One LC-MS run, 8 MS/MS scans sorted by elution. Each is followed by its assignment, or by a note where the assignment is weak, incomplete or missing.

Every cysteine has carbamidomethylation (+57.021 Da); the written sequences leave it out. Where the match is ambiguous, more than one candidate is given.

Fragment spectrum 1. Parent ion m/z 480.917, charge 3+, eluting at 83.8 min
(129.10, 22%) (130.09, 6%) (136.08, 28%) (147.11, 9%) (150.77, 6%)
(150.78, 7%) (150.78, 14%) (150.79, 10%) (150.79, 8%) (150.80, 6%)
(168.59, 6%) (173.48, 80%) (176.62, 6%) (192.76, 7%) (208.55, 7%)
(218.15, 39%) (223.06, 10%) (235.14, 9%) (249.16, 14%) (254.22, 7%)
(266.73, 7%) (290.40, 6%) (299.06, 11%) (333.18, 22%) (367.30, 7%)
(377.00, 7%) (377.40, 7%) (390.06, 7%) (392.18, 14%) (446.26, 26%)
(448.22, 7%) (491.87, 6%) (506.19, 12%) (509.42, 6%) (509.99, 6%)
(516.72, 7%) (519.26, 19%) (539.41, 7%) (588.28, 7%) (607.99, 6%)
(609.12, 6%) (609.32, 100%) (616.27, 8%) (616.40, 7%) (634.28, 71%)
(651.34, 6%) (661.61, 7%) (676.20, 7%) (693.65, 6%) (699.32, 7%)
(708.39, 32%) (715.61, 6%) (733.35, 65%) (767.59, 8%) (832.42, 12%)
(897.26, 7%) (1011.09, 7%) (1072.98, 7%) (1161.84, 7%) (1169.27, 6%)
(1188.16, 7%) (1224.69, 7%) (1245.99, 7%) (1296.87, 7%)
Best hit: KN(+0.98)GFADVVYLDAK, 0.98
Molecular formula: C66H101N15O21 | Cleavages seen: 9 of 12 | Source protein: Branched-chain-amino-acid aminotransferase (CHLRE_05g245900v5, A0A2K3DS60) | Residues: 258-270 | Species: Chlamydomonas reinhardtii | Observed mass: 1439.729 Da
Annotation:
(129.10, 22%)[y1-H2O] (130.09, 6%)[y1-NH3] (136.08, 28%)[immonium Y] (147.11, 9%)[y1] (150.77, 6%)[?]
(150.78, 7%)[?] (150.78, 14%)[?] (150.79, 10%)[?] (150.79, 8%)[?] (150.80, 6%)[?]
(168.59, 6%)[?] (173.48, 80%)[?] (176.62, 6%)[?] (192.76, 7%)[?] (208.55, 7%)[?]
(218.15, 39%)[y2] (223.06, 10%)[?] (235.14, 9%)[?] (249.16, 14%)[?] (254.22, 7%)[?]
(266.73, 7%)[?] (290.40, 6%)[?] (299.06, 11%)[?] (333.18, 22%)[y3] (367.30, 7%)[?]
(377.00, 7%)[?] (377.40, 7%)[?] (390.06, 7%)[?] (392.18, 14%)[internal-YLD] (446.26, 26%)[y4]
(448.22, 7%)[b4] (491.87, 6%)[?] (506.19, 12%)[?] (509.42, 6%)[?] (509.99, 6%)[?]
(516.72, 7%)[?] (519.26, 19%)[b5] (539.41, 7%)[?] (588.28, 7%)[?] (607.99, 6%)[?]
(609.12, 6%)[?] (609.32, 100%)[y5] (616.27, 8%)[b6-H2O] (616.40, 7%)[?] (634.28, 71%)[b6]
(651.34, 6%)[?] (661.61, 7%)[?] (676.20, 7%)[?] (693.65, 6%)[?] (699.32, 7%)[?]
(708.39, 32%)[y6] (715.61, 6%)[?] (733.35, 65%)[b7] (767.59, 8%)[?] (832.42, 12%)[b8]
(897.26, 7%)[?] (1011.09, 7%)[?] (1072.98, 7%)[?] (1161.84, 7%)[?] (1169.27, 6%)[?]
(1188.16, 7%)[?] (1224.69, 7%)[?] (1245.99, 7%)[?] (1296.87, 7%)[?]

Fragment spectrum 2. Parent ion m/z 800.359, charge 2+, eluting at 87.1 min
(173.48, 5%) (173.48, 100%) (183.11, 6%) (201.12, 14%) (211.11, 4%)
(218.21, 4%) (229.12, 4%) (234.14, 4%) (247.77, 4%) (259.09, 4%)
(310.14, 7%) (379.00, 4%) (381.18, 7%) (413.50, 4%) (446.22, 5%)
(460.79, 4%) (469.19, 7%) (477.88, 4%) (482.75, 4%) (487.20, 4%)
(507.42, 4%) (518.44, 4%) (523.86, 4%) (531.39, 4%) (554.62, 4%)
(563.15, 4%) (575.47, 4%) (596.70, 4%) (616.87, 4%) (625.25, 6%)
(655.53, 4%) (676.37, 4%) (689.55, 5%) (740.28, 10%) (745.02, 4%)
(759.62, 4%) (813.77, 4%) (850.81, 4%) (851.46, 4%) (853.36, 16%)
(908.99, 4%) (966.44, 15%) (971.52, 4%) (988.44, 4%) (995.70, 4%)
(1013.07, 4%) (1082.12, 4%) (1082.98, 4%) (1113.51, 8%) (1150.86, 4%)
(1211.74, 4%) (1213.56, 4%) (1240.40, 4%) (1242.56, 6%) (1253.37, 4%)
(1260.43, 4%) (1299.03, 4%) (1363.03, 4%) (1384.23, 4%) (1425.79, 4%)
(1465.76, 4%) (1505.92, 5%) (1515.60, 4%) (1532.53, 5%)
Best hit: EVEEFLLDDEAM(+31.99)K, 0.90
Molecular formula: C68H106N14O28S | Cleavages seen: 9 of 12 | Observed mass: 1598.703 Da
Annotation:
(173.48, 5%)[?] (173.48, 100%)[?] (183.11, 6%)[?] (201.12, 14%)[a2] (211.11, 4%)[b2-H2O]
(218.21, 4%)[?] (229.12, 4%)[b2] (234.14, 4%)[?] (247.77, 4%)[?] (259.09, 4%)[?]
(310.14, 7%)[y2] (379.00, 4%)[?] (381.18, 7%)[y3] (413.50, 4%)[?] (446.22, 5%)[?]
(460.79, 4%)[?] (469.19, 7%)[b4-H2O] (477.88, 4%)[?] (482.75, 4%)[?] (487.20, 4%)[b4]
(507.42, 4%)[?] (518.44, 4%)[?] (523.86, 4%)[?] (531.39, 4%)[?] (554.62, 4%)[?]
(563.15, 4%)[?] (575.47, 4%)[?] (596.70, 4%)[?] (616.87, 4%)[?] (625.25, 6%)[y5]
(655.53, 4%)[?] (676.37, 4%)[?] (689.55, 5%)[?] (740.28, 10%)[y6] (745.02, 4%)[?]
(759.62, 4%)[?] (813.77, 4%)[?] (850.81, 4%)[?] (851.46, 4%)[?] (853.36, 16%)[y7]
(908.99, 4%)[?] (966.44, 15%)[y8] (971.52, 4%)[?] (988.44, 4%)[?] (995.70, 4%)[?]
(1013.07, 4%)[?] (1082.12, 4%)[?] (1082.98, 4%)[?] (1113.51, 8%)[y9] (1150.86, 4%)[?]
(1211.74, 4%)[?] (1213.56, 4%)[?] (1240.40, 4%)[?] (1242.56, 6%)[y10] (1253.37, 4%)[?]
(1260.43, 4%)[?] (1299.03, 4%)[?] (1363.03, 4%)[?] (1384.23, 4%)[?] (1425.79, 4%)[?]
(1465.76, 4%)[?] (1505.92, 5%)[?] (1515.60, 4%)[?] (1532.53, 5%)[?]

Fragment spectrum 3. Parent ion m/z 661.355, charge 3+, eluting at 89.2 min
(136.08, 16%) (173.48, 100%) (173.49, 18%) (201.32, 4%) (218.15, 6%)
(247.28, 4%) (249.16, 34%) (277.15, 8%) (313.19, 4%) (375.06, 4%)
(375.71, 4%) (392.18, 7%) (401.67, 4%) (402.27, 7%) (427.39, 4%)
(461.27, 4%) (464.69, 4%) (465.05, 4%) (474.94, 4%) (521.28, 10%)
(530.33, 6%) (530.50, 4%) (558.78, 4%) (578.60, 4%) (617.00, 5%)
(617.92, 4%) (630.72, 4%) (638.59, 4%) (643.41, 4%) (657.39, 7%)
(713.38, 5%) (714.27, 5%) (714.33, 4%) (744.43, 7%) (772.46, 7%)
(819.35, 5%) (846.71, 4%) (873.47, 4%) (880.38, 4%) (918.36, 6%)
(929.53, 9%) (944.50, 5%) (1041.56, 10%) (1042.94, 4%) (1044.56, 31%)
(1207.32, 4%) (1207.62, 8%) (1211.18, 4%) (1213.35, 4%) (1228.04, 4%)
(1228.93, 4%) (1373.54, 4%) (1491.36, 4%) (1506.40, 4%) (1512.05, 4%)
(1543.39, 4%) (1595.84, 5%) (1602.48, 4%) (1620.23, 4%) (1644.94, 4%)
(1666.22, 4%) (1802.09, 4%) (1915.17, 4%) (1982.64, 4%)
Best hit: SDVQLVAVEPAESPVLSGGK, 0.90
Molecular formula: C86H144N22O31 | Cleavages seen: 7 of 19 | Observed mass: 1981.043 Da
Annotation:
(136.08, 16%)[?] (173.48, 100%)[?] (173.49, 18%)[?] (201.32, 4%)[?] (218.15, 6%)[?]
(247.28, 4%)[?] (249.16, 34%)[?] (277.15, 8%)[?] (313.19, 4%)[?] (375.06, 4%)[?]
(375.71, 4%)[?] (392.18, 7%)[?] (401.67, 4%)[?] (402.27, 7%)[?] (427.39, 4%)[?]
(461.27, 4%)[y5] (464.69, 4%)[?] (465.05, 4%)[?] (474.94, 4%)[?] (521.28, 10%)[y11²⁺]
(530.33, 6%)[?] (530.50, 4%)[?] (558.78, 4%)[?] (578.60, 4%)[?] (617.00, 5%)[?]
(617.92, 4%)[?] (630.72, 4%)[?] (638.59, 4%)[?] (643.41, 4%)[?] (657.39, 7%)[y7]
(713.38, 5%)[b7] (714.27, 5%)[?] (714.33, 4%)[?] (744.43, 7%)[y8] (772.46, 7%)[?]
(819.35, 5%)[?] (846.71, 4%)[?] (873.47, 4%)[y9] (880.38, 4%)[?] (918.36, 6%)[?]
(929.53, 9%)[?] (944.50, 5%)[y10] (1041.56, 10%)[y11] (1042.94, 4%)[?] (1044.56, 31%)[?]
(1207.32, 4%)[?] (1207.62, 8%)[?] (1211.18, 4%)[?] (1213.35, 4%)[?] (1228.04, 4%)[?]
(1228.93, 4%)[?] (1373.54, 4%)[?] (1491.36, 4%)[?] (1506.40, 4%)[?] (1512.05, 4%)[?]
(1543.39, 4%)[?] (1595.84, 5%)[?] (1602.48, 4%)[?] (1620.23, 4%)[?] (1644.94, 4%)[?]
(1666.22, 4%)[?] (1802.09, 4%)[?] (1915.17, 4%)[?] (1982.64, 4%)[?]

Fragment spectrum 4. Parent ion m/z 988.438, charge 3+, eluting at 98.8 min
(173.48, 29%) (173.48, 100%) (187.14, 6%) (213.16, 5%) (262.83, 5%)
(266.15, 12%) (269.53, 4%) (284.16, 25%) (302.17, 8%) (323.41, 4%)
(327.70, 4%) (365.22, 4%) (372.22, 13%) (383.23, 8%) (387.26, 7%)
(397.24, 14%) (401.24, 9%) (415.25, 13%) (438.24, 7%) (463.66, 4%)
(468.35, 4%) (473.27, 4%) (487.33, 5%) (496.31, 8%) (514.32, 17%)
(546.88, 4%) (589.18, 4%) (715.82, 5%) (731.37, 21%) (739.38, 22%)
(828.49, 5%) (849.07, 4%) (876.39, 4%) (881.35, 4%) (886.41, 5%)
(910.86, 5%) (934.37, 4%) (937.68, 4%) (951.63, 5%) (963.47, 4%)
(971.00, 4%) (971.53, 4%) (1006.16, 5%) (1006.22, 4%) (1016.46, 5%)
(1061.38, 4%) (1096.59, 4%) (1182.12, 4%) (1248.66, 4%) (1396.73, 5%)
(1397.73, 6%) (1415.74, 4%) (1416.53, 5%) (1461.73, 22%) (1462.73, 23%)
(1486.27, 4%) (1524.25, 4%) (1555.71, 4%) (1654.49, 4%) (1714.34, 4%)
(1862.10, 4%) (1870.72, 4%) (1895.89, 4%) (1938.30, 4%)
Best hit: GIVDGCNDSDCILLGGETAEM(+15.99)PGFYQK via the M+1 peak, 0.60
Observed mass: 2962.292 Da (M+1 peak)
Annotation:
(173.48, 29%)[?] (173.48, 100%)[?] (187.14, 6%)[?] (213.16, 5%)[?] (262.83, 5%)[?]
(266.15, 12%)[?] (269.53, 4%)[?] (284.16, 25%)[?] (302.17, 8%)[?] (323.41, 4%)[?]
(327.70, 4%)[?] (365.22, 4%)[?] (372.22, 13%)[?] (383.23, 8%)[?] (387.26, 7%)[?]
(397.24, 14%)[?] (401.24, 9%)[?] (415.25, 13%)[?] (438.24, 7%)[y3] (463.66, 4%)[?]
(468.35, 4%)[?] (473.27, 4%)[?] (487.33, 5%)[?] (496.31, 8%)[?] (514.32, 17%)[?]
(546.88, 4%)[?] (589.18, 4%)[?] (715.82, 5%)[y13²⁺] (731.37, 21%)[?] (739.38, 22%)[y6]
(828.49, 5%)[?] (849.07, 4%)[?] (876.39, 4%)[?] (881.35, 4%)[?] (886.41, 5%)[y7]
(910.86, 5%)[?] (934.37, 4%)[?] (937.68, 4%)[?] (951.63, 5%)[?] (963.47, 4%)[?]
(971.00, 4%)[?] (971.53, 4%)[?] (1006.16, 5%)[?] (1006.22, 4%)[?] (1016.46, 5%)[?]
(1061.38, 4%)[?] (1096.59, 4%)[?] (1182.12, 4%)[?] (1248.66, 4%)[?] (1396.73, 5%)[?]
(1397.73, 6%)[?] (1415.74, 4%)[?] (1416.53, 5%)[?] (1461.73, 22%)[?] (1462.73, 23%)[?]
(1486.27, 4%)[?] (1524.25, 4%)[?] (1555.71, 4%)[?] (1654.49, 4%)[?] (1714.34, 4%)[?]
(1862.10, 4%)[?] (1870.72, 4%)[?] (1895.89, 4%)[?] (1938.30, 4%)[?]

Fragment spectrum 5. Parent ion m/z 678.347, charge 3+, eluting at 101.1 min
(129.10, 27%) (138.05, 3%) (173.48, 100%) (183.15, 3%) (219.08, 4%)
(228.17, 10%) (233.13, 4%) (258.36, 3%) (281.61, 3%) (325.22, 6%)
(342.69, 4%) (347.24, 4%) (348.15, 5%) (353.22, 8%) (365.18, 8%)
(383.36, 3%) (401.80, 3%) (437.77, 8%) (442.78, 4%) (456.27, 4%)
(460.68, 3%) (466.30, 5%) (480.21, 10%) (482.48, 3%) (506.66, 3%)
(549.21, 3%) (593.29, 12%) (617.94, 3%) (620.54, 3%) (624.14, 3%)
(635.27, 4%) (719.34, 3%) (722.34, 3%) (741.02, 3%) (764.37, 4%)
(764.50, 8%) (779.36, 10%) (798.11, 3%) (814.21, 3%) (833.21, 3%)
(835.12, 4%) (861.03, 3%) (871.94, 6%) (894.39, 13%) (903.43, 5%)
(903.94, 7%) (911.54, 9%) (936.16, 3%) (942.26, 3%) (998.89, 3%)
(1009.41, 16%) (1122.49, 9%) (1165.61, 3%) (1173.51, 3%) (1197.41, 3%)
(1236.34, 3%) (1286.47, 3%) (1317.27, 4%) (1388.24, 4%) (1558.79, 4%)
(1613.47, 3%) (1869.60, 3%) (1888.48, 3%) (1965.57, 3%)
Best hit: VKPVGVLAM(+15.99)IDDGELDW(+31.99)K, 0.90
Molecular formula: C90H145N21O30S | Cleavages seen: 12 of 17 | Source protein: Soluble inorganic pyrophosphatase 1, chloroplastic (ppa1, Q93Y52) | Residues: 174-191 | Species: Chlamydomonas reinhardtii | Observed mass: 2032.019 Da
Annotation:
(129.10, 27%)[y1-H2O] (138.05, 3%)[?] (173.48, 100%)[?] (183.15, 3%)[?] (219.08, 4%)[?]
(228.17, 10%)[b2] (233.13, 4%)[?] (258.36, 3%)[?] (281.61, 3%)[?] (325.22, 6%)[b3]
(342.69, 4%)[?] (347.24, 4%)[b7²⁺] (348.15, 5%)[y2-NH3] (353.22, 8%)[internal-PVGV] (365.18, 8%)[y2]
(383.36, 3%)[?] (401.80, 3%)[?] (437.77, 8%)[?] (442.78, 4%)[?] (456.27, 4%)[b9²⁺]
(460.68, 3%)[?] (466.30, 5%)[internal-PVGVL] (480.21, 10%)[y3] (482.48, 3%)[?] (506.66, 3%)[?]
(549.21, 3%)[?] (593.29, 12%)[y4] (617.94, 3%)[?] (620.54, 3%)[?] (624.14, 3%)[?]
(635.27, 4%)[y10²⁺] (719.34, 3%)[?] (722.34, 3%)[y5] (741.02, 3%)[?] (764.37, 4%)[?]
(764.50, 8%)[b8] (779.36, 10%)[y6] (798.11, 3%)[?] (814.21, 3%)[?] (833.21, 3%)[?]
(835.12, 4%)[?] (861.03, 3%)[?] (871.94, 6%)[?] (894.39, 13%)[y7] (903.43, 5%)[y16²⁺]
(903.94, 7%)[y16²⁺ M+1] (911.54, 9%)[b9] (936.16, 3%)[?] (942.26, 3%)[?] (998.89, 3%)[?]
(1009.41, 16%)[y8] (1122.49, 9%)[y9] (1165.61, 3%)[?] (1173.51, 3%)[?] (1197.41, 3%)[?]
(1236.34, 3%)[?] (1286.47, 3%)[?] (1317.27, 4%)[?] (1388.24, 4%)[?] (1558.79, 4%)[?]
(1613.47, 3%)[?] (1869.60, 3%)[?] (1888.48, 3%)[?] (1965.57, 3%)[?]

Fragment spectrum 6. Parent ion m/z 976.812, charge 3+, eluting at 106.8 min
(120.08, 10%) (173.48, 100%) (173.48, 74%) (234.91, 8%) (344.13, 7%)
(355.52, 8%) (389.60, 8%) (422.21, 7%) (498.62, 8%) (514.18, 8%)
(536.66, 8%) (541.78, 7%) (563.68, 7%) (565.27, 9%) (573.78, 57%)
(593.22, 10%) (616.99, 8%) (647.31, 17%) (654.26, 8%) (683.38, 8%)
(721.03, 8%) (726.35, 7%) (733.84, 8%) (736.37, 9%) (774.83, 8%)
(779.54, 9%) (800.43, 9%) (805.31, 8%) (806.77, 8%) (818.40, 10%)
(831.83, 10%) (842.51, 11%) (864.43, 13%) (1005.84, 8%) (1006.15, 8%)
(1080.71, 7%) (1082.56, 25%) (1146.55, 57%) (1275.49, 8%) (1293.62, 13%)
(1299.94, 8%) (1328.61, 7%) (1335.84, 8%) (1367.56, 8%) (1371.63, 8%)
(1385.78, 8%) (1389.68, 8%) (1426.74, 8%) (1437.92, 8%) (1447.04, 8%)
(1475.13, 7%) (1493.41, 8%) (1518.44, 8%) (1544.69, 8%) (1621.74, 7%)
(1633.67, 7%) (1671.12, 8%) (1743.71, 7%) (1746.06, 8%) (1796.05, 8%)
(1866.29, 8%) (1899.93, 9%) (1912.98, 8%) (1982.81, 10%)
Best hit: SGDDAFANYKPTIAALFPGQGAQSVGM(+15.99)AK, 0.90
Molecular formula: C129H198N34O42S | Cleavages seen: 7 of 28 | Source protein: Malonyl-CoA:ACP transacylase (MAT) domain-containing protein (CHLRE_14g621650v5, A0A2K3CY26) | Residues: 34-62 | Species: Chlamydomonas reinhardtii | Observed mass: 2927.414 Da
Annotation:
(120.08, 10%)[immonium F] (173.48, 100%)[?] (173.48, 74%)[?] (234.91, 8%)[?] (344.13, 7%)[?]
(355.52, 8%)[?] (389.60, 8%)[?] (422.21, 7%)[y4] (498.62, 8%)[?] (514.18, 8%)[?]
(536.66, 8%)[?] (541.78, 7%)[y12-CH4SO²⁺] (563.68, 7%)[?] (565.27, 9%)[y12-NH3²⁺] (573.78, 57%)[y12²⁺]
(593.22, 10%)[b6] (616.99, 8%)[?] (647.31, 17%)[y13²⁺] (654.26, 8%)[?] (683.38, 8%)[?]
(721.03, 8%)[?] (726.35, 7%)[b14²⁺] (733.84, 8%)[?] (736.37, 9%)[y7] (774.83, 8%)[?]
(779.54, 9%)[?] (800.43, 9%)[y9-CH4SO] (805.31, 8%)[?] (806.77, 8%)[?] (818.40, 10%)[b16²⁺]
(831.83, 10%)[?] (842.51, 11%)[?] (864.43, 13%)[y9] (1005.84, 8%)[?] (1006.15, 8%)[?]
(1080.71, 7%)[?] (1082.56, 25%)[y12-CH4SO] (1146.55, 57%)[y12] (1275.49, 8%)[?] (1293.62, 13%)[y13]
(1299.94, 8%)[?] (1328.61, 7%)[?] (1335.84, 8%)[?] (1367.56, 8%)[?] (1371.63, 8%)[?]
(1385.78, 8%)[?] (1389.68, 8%)[y14-NH3] (1426.74, 8%)[?] (1437.92, 8%)[?] (1447.04, 8%)[?]
(1475.13, 7%)[?] (1493.41, 8%)[?] (1518.44, 8%)[?] (1544.69, 8%)[?] (1621.74, 7%)[?]
(1633.67, 7%)[?] (1671.12, 8%)[?] (1743.71, 7%)[?] (1746.06, 8%)[?] (1796.05, 8%)[?]
(1866.29, 8%)[?] (1899.93, 9%)[?] (1912.98, 8%)[?] (1982.81, 10%)[?]

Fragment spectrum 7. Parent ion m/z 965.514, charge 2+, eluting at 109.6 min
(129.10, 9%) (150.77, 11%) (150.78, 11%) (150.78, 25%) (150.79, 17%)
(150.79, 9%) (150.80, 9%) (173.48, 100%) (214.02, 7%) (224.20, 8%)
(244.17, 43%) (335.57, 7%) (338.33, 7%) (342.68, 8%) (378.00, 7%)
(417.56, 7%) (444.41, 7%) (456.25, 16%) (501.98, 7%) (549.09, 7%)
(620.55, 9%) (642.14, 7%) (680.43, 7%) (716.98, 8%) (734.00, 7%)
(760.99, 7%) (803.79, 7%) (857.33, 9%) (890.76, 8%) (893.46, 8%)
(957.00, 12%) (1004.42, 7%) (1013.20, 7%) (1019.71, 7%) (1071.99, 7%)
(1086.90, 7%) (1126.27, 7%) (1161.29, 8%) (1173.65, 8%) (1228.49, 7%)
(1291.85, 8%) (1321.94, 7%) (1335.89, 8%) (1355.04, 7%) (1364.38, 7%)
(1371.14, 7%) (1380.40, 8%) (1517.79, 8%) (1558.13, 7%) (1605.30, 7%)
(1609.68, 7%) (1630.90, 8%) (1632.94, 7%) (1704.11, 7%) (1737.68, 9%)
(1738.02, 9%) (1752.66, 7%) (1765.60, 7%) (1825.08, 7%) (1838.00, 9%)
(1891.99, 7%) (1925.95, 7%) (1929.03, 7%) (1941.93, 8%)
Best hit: KIGDSLAEFLVEATPDPK, 0.60
Observed mass: 1929.013 Da
Annotation:
(129.10, 9%)[y1-H2O] (150.77, 11%)[?] (150.78, 11%)[?] (150.78, 25%)[?] (150.79, 17%)[?]
(150.79, 9%)[?] (150.80, 9%)[?] (173.48, 100%)[?] (214.02, 7%)[?] (224.20, 8%)[?]
(244.17, 43%)[y2] (335.57, 7%)[?] (338.33, 7%)[?] (342.68, 8%)[?] (378.00, 7%)[?]
(417.56, 7%)[?] (444.41, 7%)[?] (456.25, 16%)[y4] (501.98, 7%)[?] (549.09, 7%)[?]
(620.55, 9%)[?] (642.14, 7%)[?] (680.43, 7%)[?] (716.98, 8%)[?] (734.00, 7%)[?]
(760.99, 7%)[?] (803.79, 7%)[?] (857.33, 9%)[?] (890.76, 8%)[?] (893.46, 8%)[?]
(957.00, 12%)[precursor-NH3²⁺] (1004.42, 7%)[?] (1013.20, 7%)[?] (1019.71, 7%)[?] (1071.99, 7%)[?]
(1086.90, 7%)[?] (1126.27, 7%)[?] (1161.29, 8%)[?] (1173.65, 8%)[b11] (1228.49, 7%)[?]
(1291.85, 8%)[?] (1321.94, 7%)[?] (1335.89, 8%)[?] (1355.04, 7%)[?] (1364.38, 7%)[?]
(1371.14, 7%)[?] (1380.40, 8%)[?] (1517.79, 8%)[?] (1558.13, 7%)[?] (1605.30, 7%)[?]
(1609.68, 7%)[?] (1630.90, 8%)[?] (1632.94, 7%)[?] (1704.11, 7%)[?] (1737.68, 9%)[?]
(1738.02, 9%)[?] (1752.66, 7%)[?] (1765.60, 7%)[?] (1825.08, 7%)[?] (1838.00, 9%)[?]
(1891.99, 7%)[?] (1925.95, 7%)[?] (1929.03, 7%)[?] (1941.93, 8%)[?]

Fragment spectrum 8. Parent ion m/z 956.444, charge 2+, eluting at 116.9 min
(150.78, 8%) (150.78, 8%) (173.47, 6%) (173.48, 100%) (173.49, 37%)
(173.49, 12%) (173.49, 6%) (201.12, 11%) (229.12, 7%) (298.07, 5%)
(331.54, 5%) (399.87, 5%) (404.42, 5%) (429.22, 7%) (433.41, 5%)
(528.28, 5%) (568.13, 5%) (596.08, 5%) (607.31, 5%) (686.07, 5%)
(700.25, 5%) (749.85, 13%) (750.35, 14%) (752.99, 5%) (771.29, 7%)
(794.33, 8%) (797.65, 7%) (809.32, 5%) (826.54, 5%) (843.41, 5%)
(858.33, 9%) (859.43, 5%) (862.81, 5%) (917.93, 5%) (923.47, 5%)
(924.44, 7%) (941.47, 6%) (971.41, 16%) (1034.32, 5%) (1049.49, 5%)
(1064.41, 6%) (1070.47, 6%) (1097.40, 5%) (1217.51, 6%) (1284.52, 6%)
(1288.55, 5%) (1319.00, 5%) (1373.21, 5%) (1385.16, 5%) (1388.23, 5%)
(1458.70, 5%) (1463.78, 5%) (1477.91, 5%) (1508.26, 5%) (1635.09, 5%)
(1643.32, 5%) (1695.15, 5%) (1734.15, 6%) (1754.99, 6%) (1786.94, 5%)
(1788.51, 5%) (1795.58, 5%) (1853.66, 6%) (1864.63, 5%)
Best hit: DLANPLAM(+15.99)VLSAAMM(+31.99)CR, 0.45; alternatively DLANPLAM(+15.99)VLSAAM(+31.99)MCR, 0.40
Source protein: 3-isopropylmalate dehydrogenase (CHLRE_07g325400v5, A8I7N8) | Residues: 331-347 | Species: Chlamydomonas reinhardtii | Observed mass: 1910.873 Da
Annotation, taking the likeliest candidate:
(150.78, 8%)[?] (150.78, 8%)[?] (173.47, 6%)[?] (173.48, 100%)[?] (173.49, 37%)[?]
(173.49, 12%)[?] (173.49, 6%)[?] (201.12, 11%)[a2] (229.12, 7%)[b2] (298.07, 5%)[?]
(331.54, 5%)[?] (399.87, 5%)[?] (404.42, 5%)[?] (429.22, 7%)[internal-PLAM(+15.99)] (433.41, 5%)[?]
(528.28, 5%)[internal-PLAM(+15.99)V] (568.13, 5%)[?] (596.08, 5%)[?] (607.31, 5%)[b6-NH3] (686.07, 5%)[?]
(700.25, 5%)[y5] (749.85, 13%)[y13²⁺] (750.35, 14%)[y13²⁺ M+1] (752.99, 5%)[?] (771.29, 7%)[y6]
(794.33, 8%)[?] (797.65, 7%)[?] (809.32, 5%)[?] (826.54, 5%)[?] (843.41, 5%)[?]
(858.33, 9%)[y7] (859.43, 5%)[?] (862.81, 5%)[?] (917.93, 5%)[?] (923.47, 5%)[b9-H2O]
(924.44, 7%)[b9-NH3] (941.47, 6%)[b9] (971.41, 16%)[y8] (1034.32, 5%)[?] (1049.49, 5%)[?]
(1064.41, 6%)[?] (1070.47, 6%)[y9] (1097.40, 5%)[?] (1217.51, 6%)[y10] (1284.52, 6%)[?]
(1288.55, 5%)[y11] (1319.00, 5%)[?] (1373.21, 5%)[?] (1385.16, 5%)[?] (1388.23, 5%)[?]
(1458.70, 5%)[?] (1463.78, 5%)[?] (1477.91, 5%)[?] (1508.26, 5%)[?] (1635.09, 5%)[?]
(1643.32, 5%)[?] (1695.15, 5%)[?] (1734.15, 6%)[?] (1754.99, 6%)[?] (1786.94, 5%)[?]
(1788.51, 5%)[?] (1795.58, 5%)[?] (1853.66, 6%)[?] (1864.63, 5%)[?]

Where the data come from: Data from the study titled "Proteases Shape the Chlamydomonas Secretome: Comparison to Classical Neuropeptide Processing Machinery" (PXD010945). The biological material was derived from Chlamydomonas reinhardtii. Recorded for this sample: material: soluble secretome of mating gametes; extract: SDS-PAGE gel slice, tryptic digest. The proteins underwent trypsin digestion. Peptides were fragmented with HCD and the spectra were recorded on Orbitrap Fusion.